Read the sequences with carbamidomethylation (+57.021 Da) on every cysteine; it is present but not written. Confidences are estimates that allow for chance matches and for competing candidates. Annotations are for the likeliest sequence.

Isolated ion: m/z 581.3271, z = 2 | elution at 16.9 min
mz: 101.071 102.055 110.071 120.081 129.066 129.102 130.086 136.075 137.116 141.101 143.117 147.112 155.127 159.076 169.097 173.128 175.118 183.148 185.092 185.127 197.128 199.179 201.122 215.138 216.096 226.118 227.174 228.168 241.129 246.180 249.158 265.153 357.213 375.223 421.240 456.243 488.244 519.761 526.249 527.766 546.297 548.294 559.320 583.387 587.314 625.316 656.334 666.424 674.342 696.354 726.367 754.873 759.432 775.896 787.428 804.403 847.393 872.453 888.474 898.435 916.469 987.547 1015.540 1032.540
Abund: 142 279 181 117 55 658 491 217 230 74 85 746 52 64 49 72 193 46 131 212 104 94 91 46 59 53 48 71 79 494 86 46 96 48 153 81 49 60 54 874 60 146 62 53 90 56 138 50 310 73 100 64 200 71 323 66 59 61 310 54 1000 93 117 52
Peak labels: 147.112 y1 +K, 246.180 y2 +V, 375.223 y3 +E, 488.244 b4, 587.314 b5 +V, 674.342 b6 +S, 787.428 b7 +I, 916.469 b8 +E, 1015.540 b9 +V, 129.102 y1-H2O, 130.086 y1-NH3, 228.168 y2-H2O, 357.213 y3-H2O, 241.129 b2-NH3, 656.334 b6-H2O, 559.320 a5, 759.432 a7, 888.474 a8, 987.547 a9, 102.055 immonium E
Best candidate: TRETVSIEVK [very high, 99%]
Chemical formula: C49H88N14O18
Calculated mass: 1160.6401 Da
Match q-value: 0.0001
Source protein: Methyl-CpG-binding protein 2 (MECP2, P51608)
Residues: 308-317
Species: Homo sapiens
Observed mass: 1160.640 Da
Residues the ladder does not order: T1-T4

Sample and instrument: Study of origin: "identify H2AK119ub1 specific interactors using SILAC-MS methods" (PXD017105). This sample is of Homo sapiens origin. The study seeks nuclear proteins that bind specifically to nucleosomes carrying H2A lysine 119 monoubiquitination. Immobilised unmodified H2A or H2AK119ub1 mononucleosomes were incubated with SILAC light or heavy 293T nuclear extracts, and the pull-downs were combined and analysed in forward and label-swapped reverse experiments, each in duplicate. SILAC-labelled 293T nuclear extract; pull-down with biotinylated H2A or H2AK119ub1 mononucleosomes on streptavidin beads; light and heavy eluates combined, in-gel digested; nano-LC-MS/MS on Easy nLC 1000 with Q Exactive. Experimental condition: strain: HEK293T; material: nuclear extract pull-down; extract: mononucleosome pull-down, in-gel digest; bait: H2AK119ub1 mononucleosome and unmodified H2A mononucleosome mixed. Enzymatic digestion was performed using trypsin. Instrument: Q Exactive, HCD.